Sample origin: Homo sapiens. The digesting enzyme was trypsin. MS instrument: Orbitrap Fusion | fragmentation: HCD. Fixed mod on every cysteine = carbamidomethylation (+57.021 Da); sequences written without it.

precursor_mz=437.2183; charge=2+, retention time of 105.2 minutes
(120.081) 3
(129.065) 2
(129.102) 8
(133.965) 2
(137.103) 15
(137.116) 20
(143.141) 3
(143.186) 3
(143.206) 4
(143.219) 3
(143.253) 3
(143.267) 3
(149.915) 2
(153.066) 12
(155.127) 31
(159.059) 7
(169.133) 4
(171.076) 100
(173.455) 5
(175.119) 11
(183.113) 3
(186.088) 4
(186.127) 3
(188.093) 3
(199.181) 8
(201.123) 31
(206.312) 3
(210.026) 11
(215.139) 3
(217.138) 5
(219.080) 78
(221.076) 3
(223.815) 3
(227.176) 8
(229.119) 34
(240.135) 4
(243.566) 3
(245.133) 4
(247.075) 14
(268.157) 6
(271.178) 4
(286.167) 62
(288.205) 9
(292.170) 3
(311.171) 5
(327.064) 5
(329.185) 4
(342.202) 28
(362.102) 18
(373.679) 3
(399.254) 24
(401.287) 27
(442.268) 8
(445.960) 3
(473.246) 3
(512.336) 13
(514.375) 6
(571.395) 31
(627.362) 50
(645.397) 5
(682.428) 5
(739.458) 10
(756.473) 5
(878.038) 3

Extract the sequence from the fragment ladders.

Precursor neutral mass is 872.422 Da (m/z 437.2183, charge state 2+).

y ions in order from the C-terminus, measured from water plus a proton (19.018):
y1 155.127: +136.109 = K(+8.01)
y2 286.167: +131.040 = M
y3 399.254: +113.087 = L/I
y4 512.336: +113.082 = L/I
y5 627.362: +115.026 = D
Whole peptide (MH+) minus the last y ion: 246.07 = possibly D + M

We read the b series from the N-terminus, starting from a proton (1.007):
b2 247.075: +246.068 = possibly D + M
b3 362.102: +115.027 = D

Putting the steps together: (246.068 Da)DLLMK[+8.0142]. This is not a full sequence. Any L could be I.

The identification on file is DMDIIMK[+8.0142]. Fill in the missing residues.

DM accounts for the 246.068 gap (calc. 246.067).
The whole peptide comes to 872.423 Da, against 872.422 measured.

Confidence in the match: secure, 99%
Assignments:
y1-H2O: 137.116
y1: 155.127
a2: 219.080
b2: 247.075
y2-H2O: 268.157
y2: 286.167
int(DII): 342.202
b3: 362.102
y3: 399.254
int(MDII): 473.246
y4: 512.336
y5: 627.362